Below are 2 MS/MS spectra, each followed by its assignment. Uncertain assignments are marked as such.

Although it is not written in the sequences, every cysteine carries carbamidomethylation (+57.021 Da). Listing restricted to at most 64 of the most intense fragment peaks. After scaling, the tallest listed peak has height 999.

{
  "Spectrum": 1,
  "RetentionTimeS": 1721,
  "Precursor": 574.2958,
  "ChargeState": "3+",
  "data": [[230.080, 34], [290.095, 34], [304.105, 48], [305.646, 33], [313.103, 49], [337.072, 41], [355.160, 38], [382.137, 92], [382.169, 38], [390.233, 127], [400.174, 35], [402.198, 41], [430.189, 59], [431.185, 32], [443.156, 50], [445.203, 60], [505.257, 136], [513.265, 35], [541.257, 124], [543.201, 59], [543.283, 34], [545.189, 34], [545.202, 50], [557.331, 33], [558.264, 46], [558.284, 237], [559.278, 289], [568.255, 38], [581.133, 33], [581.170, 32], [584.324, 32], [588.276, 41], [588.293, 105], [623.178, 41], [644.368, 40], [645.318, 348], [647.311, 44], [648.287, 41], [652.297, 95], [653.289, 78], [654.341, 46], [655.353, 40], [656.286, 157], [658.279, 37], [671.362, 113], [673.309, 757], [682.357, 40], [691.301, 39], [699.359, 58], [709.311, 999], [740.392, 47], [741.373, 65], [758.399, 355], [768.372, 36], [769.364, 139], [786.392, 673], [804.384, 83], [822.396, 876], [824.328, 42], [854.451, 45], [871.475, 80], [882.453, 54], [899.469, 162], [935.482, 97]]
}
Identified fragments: y7²⁺ (355.160), y4 (390.233), int(SDNI) (430.189), int(KSDN) (445.203), y5 (505.257), b5-H2O (541.257), y6-CH4SO (588.293), a6 (645.318), y6 (652.297), b6-NH3 (656.286), b6 (673.309), y7-H2O (691.301), y7 (709.311), a7 (758.399), b7-H2O (768.372), b7-NH3 (769.364), b7 (786.392), y8-H2O (804.384), y8 (822.396), a8 (871.475), b8-NH3 (882.453), b8 (899.469), y9 (935.482)
Proposed peptide: DIKSDNILLGM[Oxidation]DGSVK [0.99]

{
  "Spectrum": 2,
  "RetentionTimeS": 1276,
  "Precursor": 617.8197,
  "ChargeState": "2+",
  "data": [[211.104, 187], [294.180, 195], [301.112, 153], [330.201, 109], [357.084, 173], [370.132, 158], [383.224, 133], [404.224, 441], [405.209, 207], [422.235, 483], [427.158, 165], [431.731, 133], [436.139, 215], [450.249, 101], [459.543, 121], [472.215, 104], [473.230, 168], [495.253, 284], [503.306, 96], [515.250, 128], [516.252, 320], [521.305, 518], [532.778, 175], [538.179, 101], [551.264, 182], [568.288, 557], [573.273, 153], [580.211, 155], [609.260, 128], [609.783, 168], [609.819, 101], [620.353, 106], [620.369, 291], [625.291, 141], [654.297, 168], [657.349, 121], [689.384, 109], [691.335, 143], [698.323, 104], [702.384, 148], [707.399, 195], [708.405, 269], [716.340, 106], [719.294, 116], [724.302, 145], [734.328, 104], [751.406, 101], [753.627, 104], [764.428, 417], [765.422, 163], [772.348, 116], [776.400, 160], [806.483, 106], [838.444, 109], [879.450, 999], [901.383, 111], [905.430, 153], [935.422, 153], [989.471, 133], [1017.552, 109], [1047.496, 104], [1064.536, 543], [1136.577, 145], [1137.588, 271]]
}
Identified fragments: y2 (294.180), int(GQD) (301.112), y3-H2O (404.224), y3-NH3 (405.209), y3 (422.235), y9-H2O²⁺ (495.253), y4 (521.305), y10²⁺ (532.778), y11²⁺ (568.288), y5 (620.369), y6-H2O (689.384), y6 (707.399), y7 (764.428), y8 (879.450), y10-NH3 (1047.496), y10 (1064.536)
Proposed peptide: VAGQDGSVVQFK [0.75]; AVGQDGSVVQFK [0.25]
More than one peptide fits the precursor and some of the fragments.

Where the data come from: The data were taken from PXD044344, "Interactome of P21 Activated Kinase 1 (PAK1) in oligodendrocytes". Sample species: Rattus norvegicus. Conditions of this sample: material: primary oligodendrocyte culture cells; treatment: anti-PAK1 immunoprecipitation; time: 4 days in vitro; extract: PAK1 immunoprecipitate, in-gel trypsin digest. Digestion of the proteins employed trypsin. Instrument of acquisition: timsTOF Pro.